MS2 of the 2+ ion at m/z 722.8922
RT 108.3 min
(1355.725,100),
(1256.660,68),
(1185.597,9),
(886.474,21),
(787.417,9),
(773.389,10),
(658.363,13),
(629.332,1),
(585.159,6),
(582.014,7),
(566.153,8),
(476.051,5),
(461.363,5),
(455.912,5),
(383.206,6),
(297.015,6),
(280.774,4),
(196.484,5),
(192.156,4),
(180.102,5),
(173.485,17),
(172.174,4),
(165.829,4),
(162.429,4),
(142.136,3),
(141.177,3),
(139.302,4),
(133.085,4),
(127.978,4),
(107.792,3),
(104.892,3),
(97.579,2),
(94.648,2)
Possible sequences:
- LM[+15.9949]LQGVDLLADAVA 90%
PTMs: oxidation on M2
Formula: C63H109N15O21S
Theoretical neutral mass: 1443.7643 Da
Precursor mass error: +3.8 ppm
Matched intensity: 62%
Protein match: 60 kDa heat shock protein, mitochondrial (HSPD1, P10809)
Species: Homo sapiens
Measured neutral mass: 1443.770 Da
Order taken from the database: L1-V6, L9-A12
Interpreted peaks:
| m/z | ion |
|---|---|
| 658.363 | b6 |
| 773.389 | b7 |
| 787.417 | y8 |
| 886.474 | b8 |
| 1256.660 | b12 |
| 1355.725 | b13 |

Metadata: Species: Homo sapiens. Sample conditions: run type: fraction series; strain: SK-N-MC expressing HLA-A*02:01; material: cells; health: Ewing sarcoma; treatment: untreated; extract: HLA class I peptides (bb7.2 immunoprecipitation); fraction: 6. No protease step here; the peptides were measured undigested. Instrument | Orbitrap Fusion.